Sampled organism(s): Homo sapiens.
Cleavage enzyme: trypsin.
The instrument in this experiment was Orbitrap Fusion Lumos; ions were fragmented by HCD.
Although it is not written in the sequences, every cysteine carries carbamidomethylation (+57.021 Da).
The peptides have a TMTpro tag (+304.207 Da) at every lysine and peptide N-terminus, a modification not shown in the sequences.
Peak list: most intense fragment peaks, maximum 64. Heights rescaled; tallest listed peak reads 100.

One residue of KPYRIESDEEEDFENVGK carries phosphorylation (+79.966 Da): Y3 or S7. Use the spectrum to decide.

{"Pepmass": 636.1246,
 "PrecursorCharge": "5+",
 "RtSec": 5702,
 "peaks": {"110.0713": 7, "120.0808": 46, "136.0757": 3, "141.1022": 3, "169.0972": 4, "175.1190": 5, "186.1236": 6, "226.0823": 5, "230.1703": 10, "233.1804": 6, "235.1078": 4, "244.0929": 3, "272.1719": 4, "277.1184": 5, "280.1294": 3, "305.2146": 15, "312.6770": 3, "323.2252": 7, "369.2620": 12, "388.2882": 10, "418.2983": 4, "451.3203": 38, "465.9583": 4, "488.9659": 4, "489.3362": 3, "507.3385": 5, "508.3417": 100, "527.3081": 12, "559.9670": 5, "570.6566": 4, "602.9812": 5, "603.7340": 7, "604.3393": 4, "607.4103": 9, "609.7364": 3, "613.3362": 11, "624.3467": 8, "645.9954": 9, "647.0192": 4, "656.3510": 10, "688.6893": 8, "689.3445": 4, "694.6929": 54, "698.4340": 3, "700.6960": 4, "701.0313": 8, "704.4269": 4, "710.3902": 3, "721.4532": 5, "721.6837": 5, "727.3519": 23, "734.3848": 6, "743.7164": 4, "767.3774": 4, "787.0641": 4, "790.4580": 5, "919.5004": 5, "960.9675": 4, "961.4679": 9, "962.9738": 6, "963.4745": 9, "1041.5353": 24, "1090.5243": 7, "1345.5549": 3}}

The modification sits at S7, so the peptide is KPYRIES(+79.97)DEEEDFENVGK. There is a fit between b6+++ at 465.9583 and b6++ at 698.4340 and S7, and none between b6+++ at 465.9583 and b6++ at 698.4340 and Y3.

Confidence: 99%
Annotation:
- imm F, 120.0808
- imm Y, 136.0757
- int(EN-H2O), 226.0823
- int(EN), 244.0929
- int(FE), 277.1184
- intact tag, 305.2146
- b1++, 369.2620
- y1+, 451.3203
- b6+++, 465.9583
- y2+, 508.3417
- b8+++, 559.9670
- b9+++, 602.9812
- y3+, 607.4103
- b10+++, 645.9954
- b6++, 698.4340
- y4-NH3+, 704.4269
- y4+, 721.4532
- b12+++, 727.3519
- b8-H3PO4++, 790.4580
- b10-H3PO4++, 919.5004
- b12-H3PO4++, 1041.5353
- b12++, 1090.5243